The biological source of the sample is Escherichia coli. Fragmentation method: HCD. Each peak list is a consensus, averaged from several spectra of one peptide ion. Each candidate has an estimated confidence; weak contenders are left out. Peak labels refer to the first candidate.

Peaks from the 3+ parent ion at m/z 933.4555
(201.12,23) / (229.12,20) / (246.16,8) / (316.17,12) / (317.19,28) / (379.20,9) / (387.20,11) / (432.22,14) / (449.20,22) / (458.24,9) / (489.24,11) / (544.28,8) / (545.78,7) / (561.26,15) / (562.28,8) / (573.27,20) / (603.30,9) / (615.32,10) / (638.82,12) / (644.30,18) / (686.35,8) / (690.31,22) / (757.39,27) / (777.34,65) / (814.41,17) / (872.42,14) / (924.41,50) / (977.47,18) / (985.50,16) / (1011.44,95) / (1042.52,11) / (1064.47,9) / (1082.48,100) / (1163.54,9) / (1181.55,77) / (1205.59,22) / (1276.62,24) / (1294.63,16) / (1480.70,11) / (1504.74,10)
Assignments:
y2 +AR	246.16
y3 +A	317.19
y4 +D	432.22
y5 +E	561.26
y6 +E	690.31
y7 +S	777.34
y8 +F	924.41
y9 +S	1011.44
y10 +A	1082.48
y11 +V	1181.55
y12 +I	1294.63
y14 +DA	1480.70
b2 +EV	229.12
b5 +PAF	544.28
b6 +A	615.32
b7 +A	686.35
b9 +DA	872.42
b10 +I	985.50
b11 +G	1042.52
b12 +Y	1205.59
b15 +LDA	1504.74
y10-H2O	1064.47
y11-H2O	1163.54
y12-H2O	1276.62
y12-H2O^2+	638.82
b4-H2O	379.20
a2	201.12
internal-PAF	316.17
internal-PAFA	387.20
internal-GYLD	449.20
internal-PAFAA	458.24
internal-PAFAAD	573.27
Candidate: EVPAFAADAIGYLDAIVASFSEEDAAR (99%)
Modifications: none | Molecular formula: C125H188N30O43 | Calculated mass: 2797.3447 Da | Protein: Adenylosuccinate lyase (purB, P0AB89) | Location: 55-81 | Organism: Escherichia coli | Order not fixed by the main ion series: E1-V2, P3-F5, D8-A9, D14-A15, A26-R27